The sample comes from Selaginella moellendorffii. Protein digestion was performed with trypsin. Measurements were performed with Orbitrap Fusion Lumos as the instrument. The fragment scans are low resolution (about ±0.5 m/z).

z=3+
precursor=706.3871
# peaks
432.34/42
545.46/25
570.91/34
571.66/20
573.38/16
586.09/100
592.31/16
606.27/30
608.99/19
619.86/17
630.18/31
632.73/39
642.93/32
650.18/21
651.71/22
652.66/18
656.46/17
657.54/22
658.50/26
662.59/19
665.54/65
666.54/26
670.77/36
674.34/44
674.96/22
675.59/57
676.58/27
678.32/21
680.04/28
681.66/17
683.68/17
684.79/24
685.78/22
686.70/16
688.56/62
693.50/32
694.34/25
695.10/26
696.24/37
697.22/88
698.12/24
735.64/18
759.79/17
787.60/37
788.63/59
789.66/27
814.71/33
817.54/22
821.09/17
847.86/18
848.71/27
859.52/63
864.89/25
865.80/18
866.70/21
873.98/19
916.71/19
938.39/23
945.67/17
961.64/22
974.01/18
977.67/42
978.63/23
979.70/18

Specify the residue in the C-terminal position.
That is lysine (K).

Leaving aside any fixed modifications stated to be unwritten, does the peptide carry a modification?
No, there is none to report.

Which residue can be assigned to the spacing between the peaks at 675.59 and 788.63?
The interval measures 113.04 and matches leucine or isoleucine (L/I), residue mass 113.08.

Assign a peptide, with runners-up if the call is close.
LKLYADDSAPALAINATIEK [confident, 99%]

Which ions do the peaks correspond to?
m/z 570.91: y11 2+
m/z 573.38: b11 2+
m/z 630.18: b12 2+
m/z 650.18: y13 2+
m/z 665.54: b13 2+
m/z 675.59: y6
m/z 676.58: y6 M+1
m/z 788.63: y7
m/z 789.66: y7 M+1
m/z 814.71: b16 2+
m/z 859.52: y8
m/z 977.67: b9
m/z 978.63: b9 M+1

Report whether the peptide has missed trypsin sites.
The peptide has 1, after K2.

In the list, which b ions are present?
b9, b11, b12, b13 and b16.

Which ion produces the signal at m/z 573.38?
The ion at m/z 573.38 is b11 2+, corresponding to the first 11 residues (LKLYADDSAPA), charge 2+.

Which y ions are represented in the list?
y6, y7, y8, y11 and y13.